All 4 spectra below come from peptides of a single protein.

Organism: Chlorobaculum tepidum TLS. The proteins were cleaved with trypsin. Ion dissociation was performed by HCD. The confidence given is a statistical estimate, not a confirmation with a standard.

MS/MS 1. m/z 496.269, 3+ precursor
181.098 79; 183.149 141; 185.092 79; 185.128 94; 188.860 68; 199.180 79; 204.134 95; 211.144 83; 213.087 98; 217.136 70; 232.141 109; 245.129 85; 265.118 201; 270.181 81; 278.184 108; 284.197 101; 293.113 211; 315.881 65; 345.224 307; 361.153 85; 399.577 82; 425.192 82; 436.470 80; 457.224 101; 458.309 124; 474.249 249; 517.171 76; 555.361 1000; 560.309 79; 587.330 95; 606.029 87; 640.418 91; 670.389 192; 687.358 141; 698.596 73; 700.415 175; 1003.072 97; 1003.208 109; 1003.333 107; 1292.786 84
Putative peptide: LAM[Oxidation]EDKLDPIIGR [99%]
Marked peaks:
232.141 y2
345.224 y3
458.309 y4
555.361 y5
278.184 y5^2
670.389 y6
687.358 y12^2
185.128 b2
284.197 internal IIG

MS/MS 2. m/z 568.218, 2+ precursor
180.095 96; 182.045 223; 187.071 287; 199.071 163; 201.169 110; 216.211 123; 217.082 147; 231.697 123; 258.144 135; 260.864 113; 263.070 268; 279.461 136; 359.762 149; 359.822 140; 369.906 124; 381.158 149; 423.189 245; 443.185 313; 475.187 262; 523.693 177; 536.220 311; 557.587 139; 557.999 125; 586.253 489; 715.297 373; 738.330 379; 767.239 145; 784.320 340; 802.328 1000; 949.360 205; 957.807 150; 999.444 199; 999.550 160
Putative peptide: ADM[Oxidation]SEYM[Oxidation]EK [99%]
Marked peaks:
423.189 y3
586.253 y4
715.297 y5
802.328 y6
949.360 y7
475.187 y7^2
187.071 b2
258.144 y2-H2O
738.330 y6-CH4SO
784.320 y6-H2O
443.185 y7-CH4SO^2
523.693 y8-H2O^2
536.220 precursor-CH4SO^2
199.071 internal SE-H2O
217.082 internal SE
263.070 internal DM[Oxidation]

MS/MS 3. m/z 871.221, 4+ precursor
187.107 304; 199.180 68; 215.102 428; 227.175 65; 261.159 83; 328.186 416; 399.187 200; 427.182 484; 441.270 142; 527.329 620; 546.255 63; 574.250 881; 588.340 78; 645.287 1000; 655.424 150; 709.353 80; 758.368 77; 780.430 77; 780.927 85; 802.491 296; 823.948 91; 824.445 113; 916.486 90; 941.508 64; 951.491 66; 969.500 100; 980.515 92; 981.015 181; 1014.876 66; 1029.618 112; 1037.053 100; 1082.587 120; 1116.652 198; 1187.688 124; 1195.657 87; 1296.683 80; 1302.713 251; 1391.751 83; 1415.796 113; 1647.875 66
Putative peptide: DVILFIDELHTIIGAGGASGSLDASNIFKPALAR [99%]
Marked peaks:
527.329 y5
655.424 y6
802.491 y7
1029.618 y9
1116.652 y10
1187.688 y11
1302.713 y12
1415.796 y13
780.430 y15^2
823.948 y16^2
916.486 y19^2
980.515 y21^2
1037.053 y22^2
215.102 b2
328.186 b3
441.270 b4
588.340 b5
1296.683 b11
1391.751 b12-H2O
187.107 a2
199.180 internal IL-CO
227.175 internal IL
261.159 internal LF
780.927 y15^2 M+1
824.445 y16^2 M+1
981.015 y21^2 M+1

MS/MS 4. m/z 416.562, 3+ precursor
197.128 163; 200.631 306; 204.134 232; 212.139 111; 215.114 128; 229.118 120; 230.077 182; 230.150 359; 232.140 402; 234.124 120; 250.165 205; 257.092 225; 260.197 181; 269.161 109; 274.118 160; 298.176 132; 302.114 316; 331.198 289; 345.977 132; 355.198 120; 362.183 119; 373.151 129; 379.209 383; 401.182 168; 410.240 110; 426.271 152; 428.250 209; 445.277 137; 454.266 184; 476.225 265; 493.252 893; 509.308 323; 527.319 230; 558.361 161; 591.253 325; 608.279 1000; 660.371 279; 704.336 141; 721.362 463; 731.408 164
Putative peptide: TKTPVLDNFGR [99%]
Marked peaks:
232.140 y2
379.209 y3
493.252 y4
608.279 y5
721.362 y6
230.150 b2
331.198 b3
428.250 b4
527.319 b5
215.114 y2-NH3
362.183 y3-NH3
476.225 y4-NH3
591.253 y5-NH3
704.336 y6-NH3
212.139 b2-H2O
410.240 b4-H2O
509.308 b5-H2O
197.128 internal PV
229.118 internal LD
230.077 internal DN
298.176 internal TPV
426.271 internal KTPV

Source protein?
ATP-dependent Clp protease, ATP-binding subunit ClpC (clpC, Q8KFX9).

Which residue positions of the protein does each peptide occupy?
TKTPVLDNFGR (180-190), LAMEDKLDPIIGR (195-207), DVILFIDELHTIIGAGGASGSLDASNIFKPALAR (295-328), ADMSEYMEK (594-602).

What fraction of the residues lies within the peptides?
The coverage comes to 67 of 854 residues, or 8%.